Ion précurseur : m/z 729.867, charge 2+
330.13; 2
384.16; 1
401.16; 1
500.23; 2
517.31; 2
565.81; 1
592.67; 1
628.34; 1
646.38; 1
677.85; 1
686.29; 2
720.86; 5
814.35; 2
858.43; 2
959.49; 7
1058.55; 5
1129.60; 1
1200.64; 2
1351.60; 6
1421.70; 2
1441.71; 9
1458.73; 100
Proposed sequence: EEAAVDAQQQK(+86.04)R
How sure: fairly high
Modifications: hydroxyisobutyrylation on K11
Elemental formula: C59H99N19O24
Backbone bonds with an ion: 7 of 11
Protein: Plectin (Plec, Q9QXS1)
Position in protein: 1550-1561
Neutral mass: 1457.719 Da
Fragment ions:
  517.31 y3
  959.49 y7
  1058.55 y8
  1129.60 y9
  1200.64 y10
  330.13 b3
  401.16 b4
  500.23 b5
  686.29 b7
  814.35 b8
  628.34 y4-NH3
  720.86 p-H2O++

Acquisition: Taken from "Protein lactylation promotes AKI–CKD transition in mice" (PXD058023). Sample source (organism): Mus musculus. Proteolysis was carried out with trypsin. Data acquired on timsTOF Pro. Processing: isotope clusters collapsed and converted to charge 1; other peaks left as measured.